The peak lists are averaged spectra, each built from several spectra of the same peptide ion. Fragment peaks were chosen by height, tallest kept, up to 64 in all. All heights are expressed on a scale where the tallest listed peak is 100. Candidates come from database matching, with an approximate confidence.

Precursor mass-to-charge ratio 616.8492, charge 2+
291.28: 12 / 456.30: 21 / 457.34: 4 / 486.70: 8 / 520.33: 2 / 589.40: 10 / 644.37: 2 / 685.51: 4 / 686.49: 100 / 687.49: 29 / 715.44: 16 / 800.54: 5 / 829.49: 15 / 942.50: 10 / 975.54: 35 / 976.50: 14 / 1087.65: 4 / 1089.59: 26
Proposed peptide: (itraq4)-LEC(cam)PAINK(itraq4)
Reliability: 99%
Mods: an iTRAQ 4-plex tag on the N-terminus, carbamidomethylation on C3 and an iTRAQ 4-plex tag on K8; Calculated monoisotopic mass: 1231.6838 Da; Share of listed intensity explained: 78%; From protein: Heat shock 70 kDa protein 6, chloroplastic (HSP70-6, Q9STW6); Residues: 177-184; Taxon: Arabidopsis thaliana
Fragment matches: y1 = 291.28; y4 = 589.40; b4 = 644.37; y5 = 686.49; y5 13C = 687.49; b5 = 715.44; a6 = 800.54; y6-17 = 829.49; b7 = 942.50; y7 = 975.54; y7 13C = 976.50

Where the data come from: Sample source (organism): Arabidopsis thaliana. Fragmented by CID. Fragment m/z values are accurate only to about 0.5.